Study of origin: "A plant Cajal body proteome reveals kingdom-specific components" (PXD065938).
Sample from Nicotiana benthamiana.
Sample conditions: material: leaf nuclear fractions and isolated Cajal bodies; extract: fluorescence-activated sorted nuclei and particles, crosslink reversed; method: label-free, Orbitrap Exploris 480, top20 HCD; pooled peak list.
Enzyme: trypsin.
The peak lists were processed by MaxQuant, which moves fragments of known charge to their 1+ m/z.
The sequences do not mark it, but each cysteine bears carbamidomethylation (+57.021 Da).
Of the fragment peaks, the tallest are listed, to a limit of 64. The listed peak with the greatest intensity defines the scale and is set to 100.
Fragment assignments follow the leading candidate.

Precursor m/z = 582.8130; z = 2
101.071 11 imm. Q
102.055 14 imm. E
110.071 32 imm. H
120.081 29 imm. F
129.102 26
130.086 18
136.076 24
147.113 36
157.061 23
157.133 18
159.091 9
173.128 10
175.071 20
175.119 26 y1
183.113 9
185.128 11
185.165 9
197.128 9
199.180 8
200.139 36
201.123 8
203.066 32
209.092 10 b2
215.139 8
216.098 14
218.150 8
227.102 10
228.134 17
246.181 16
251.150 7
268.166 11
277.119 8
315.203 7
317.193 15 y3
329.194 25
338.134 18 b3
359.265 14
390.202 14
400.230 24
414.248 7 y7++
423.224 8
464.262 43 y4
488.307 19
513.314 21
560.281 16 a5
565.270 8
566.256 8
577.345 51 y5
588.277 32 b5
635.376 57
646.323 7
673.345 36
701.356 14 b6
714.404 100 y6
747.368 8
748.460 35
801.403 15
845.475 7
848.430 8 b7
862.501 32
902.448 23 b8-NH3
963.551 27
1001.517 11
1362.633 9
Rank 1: (-17.03)-QPEIHLFAAR [99%]
Modifications: cyclisation to pyroglutamate on the N-terminus; Formula: C54H81N15O14; Monoisotopic mass: 1163.6087 Da; Precursor mass error: +2.3 ppm; Intensity explained: 36%; Cleavages seen: 7 of 9; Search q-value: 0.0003; Measured neutral mass: 1163.611 Da